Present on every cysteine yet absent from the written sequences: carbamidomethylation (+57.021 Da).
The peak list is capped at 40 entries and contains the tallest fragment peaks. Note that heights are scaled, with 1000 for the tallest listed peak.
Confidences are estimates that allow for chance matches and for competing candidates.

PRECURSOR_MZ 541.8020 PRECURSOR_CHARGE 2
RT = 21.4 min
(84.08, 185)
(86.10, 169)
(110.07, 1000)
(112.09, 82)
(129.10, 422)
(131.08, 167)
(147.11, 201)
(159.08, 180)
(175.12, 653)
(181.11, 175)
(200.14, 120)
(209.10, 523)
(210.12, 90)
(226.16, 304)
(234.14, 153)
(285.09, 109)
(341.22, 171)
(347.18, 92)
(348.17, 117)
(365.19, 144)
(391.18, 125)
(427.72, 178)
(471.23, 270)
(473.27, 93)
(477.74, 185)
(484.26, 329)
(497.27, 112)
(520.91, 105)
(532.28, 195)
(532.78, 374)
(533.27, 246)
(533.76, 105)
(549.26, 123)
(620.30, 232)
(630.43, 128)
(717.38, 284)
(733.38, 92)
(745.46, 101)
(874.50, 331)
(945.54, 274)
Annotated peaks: 175.12 is y1 +R; 630.43 is y5; 745.46 is y6 +D; 874.50 is y7 +E; 945.54 is y8 +A; 473.27 is y8++; 209.10 is b2 +HA; 181.11 is a2; 84.08 is immonium K-NH3; 86.10 is immonium L/I; 110.07 is immonium H; 112.09 is immonium R-NH3
Likeliest peptide: HAEDKILTR (toss-up); alternatively HEADKILTR (long shot); alternatively HAVTKNSTPK (long shot)

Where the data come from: Digestion enzyme: trypsin. Note that the data were acquired on Q Exactive HF-X with HCD fragmentation.